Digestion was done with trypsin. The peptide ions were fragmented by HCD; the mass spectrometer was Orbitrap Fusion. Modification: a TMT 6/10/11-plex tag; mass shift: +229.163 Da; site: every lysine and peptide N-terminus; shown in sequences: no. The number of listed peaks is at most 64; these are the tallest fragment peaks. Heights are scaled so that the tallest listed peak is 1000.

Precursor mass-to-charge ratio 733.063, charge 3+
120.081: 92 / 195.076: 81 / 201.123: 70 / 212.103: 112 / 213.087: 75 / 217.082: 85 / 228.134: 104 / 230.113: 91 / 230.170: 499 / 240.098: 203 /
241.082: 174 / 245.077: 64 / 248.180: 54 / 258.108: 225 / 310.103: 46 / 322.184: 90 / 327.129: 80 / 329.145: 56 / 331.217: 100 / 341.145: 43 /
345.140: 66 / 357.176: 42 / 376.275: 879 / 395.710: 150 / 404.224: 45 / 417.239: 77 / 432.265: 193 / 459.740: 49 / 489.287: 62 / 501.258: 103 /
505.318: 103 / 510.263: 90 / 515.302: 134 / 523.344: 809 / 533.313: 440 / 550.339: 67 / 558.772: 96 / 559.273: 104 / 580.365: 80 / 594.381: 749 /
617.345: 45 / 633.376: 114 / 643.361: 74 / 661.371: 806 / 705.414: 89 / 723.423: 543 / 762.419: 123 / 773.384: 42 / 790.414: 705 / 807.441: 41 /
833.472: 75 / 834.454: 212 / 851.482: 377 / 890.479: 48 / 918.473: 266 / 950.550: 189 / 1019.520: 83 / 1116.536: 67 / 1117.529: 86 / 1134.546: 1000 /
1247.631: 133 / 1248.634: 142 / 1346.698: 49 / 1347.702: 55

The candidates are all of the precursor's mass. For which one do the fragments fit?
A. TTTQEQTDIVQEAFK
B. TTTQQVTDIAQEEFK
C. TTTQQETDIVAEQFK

Selected: A, TTTQEQTDIVQEAFK. Matched fragment ions of the b and y series: 16 for A, 6 for B and 13 for C.

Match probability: 0.99
Ion assignments: {"120.081": "imm F", "212.103": "int(TQ-H2O)", "217.082": "int(TD)", "228.134": "int(VQ)", "230.113": "int(TQ)", "230.170": "tag ion", "240.098": "int(QE-H2O)", "258.108": "int(QE)", "327.129": "int(QTD-H2O)", "329.145": "int(QEA)", "331.217": "b1", "345.140": "int(QTD)", "357.176": "int(VQE)", "376.275": "y1", "417.239": "y5-H2O++", "432.265": "b2", "505.318": "a3", "515.302": "b3-H2O", "523.344": "y2", "533.313": "b3", "594.381": "y3", "633.376": "a4", "643.361": "b4-H2O", "661.371": "b4", "705.414": "y4-H2O", "723.423": "y4", "762.419": "a5", "773.384": "b5-NH3", "790.414": "b5", "833.472": "y5-H2O", "834.454": "y5-NH3", "851.482": "y5", "890.479": "a6", "918.473": "b6", "950.550": "y6", "1019.520": "b7", "1116.536": "b8-H2O", "1117.529": "b8-NH3", "1134.546": "b8", "1247.631": "b9", "1248.634": "b9 isotope", "1346.698": "b10", "1347.702": "b10 isotope"}